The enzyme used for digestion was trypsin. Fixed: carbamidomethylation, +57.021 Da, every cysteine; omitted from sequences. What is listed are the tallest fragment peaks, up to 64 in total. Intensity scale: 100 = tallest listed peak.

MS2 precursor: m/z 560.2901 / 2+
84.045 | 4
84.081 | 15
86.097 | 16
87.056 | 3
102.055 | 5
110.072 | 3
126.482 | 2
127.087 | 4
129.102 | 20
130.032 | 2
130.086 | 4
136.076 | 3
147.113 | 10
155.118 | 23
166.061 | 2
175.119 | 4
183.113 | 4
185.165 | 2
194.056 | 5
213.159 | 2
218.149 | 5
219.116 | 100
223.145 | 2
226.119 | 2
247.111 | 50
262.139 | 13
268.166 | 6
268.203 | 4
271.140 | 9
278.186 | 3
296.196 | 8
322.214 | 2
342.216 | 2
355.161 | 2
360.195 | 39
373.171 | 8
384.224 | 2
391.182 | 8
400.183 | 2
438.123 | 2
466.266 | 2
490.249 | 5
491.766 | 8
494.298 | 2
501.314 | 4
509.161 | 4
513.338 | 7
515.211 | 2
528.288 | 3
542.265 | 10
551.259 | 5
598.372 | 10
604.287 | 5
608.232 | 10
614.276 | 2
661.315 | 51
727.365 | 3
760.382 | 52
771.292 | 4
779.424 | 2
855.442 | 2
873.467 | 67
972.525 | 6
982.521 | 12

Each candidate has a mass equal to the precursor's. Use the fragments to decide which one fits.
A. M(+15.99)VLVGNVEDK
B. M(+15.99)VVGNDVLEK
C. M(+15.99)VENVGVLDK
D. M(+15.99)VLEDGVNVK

Select A (M(+15.99)VLVGNVEDK).

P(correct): 99%
Annotated peaks:
147.113 → y1+
262.139 → y2+
391.182 → y3+
490.249 → y4+
604.287 → y5+
661.315 → y6+
760.382 → y7+
873.467 → y8+
972.525 → y9+
247.111 → b2+
360.195 → b3+
129.102 → y1-H2O+
130.086 → y1-NH3+
373.171 → y3-H2O+
183.113 → b2-CH4SO+
296.196 → b3-CH4SO+
219.116 → a2+
528.288 → p-CH4SO++
185.165 → internal VL-CO
213.159 → internal VL
271.140 → internal VGN
384.224 → internal LVGN
400.183 → internal GNVE
84.045 → Imm-E-H2O
84.081 → Imm-K-NH3
86.097 → Imm-L/I
87.056 → Imm-N
102.055 → Imm-E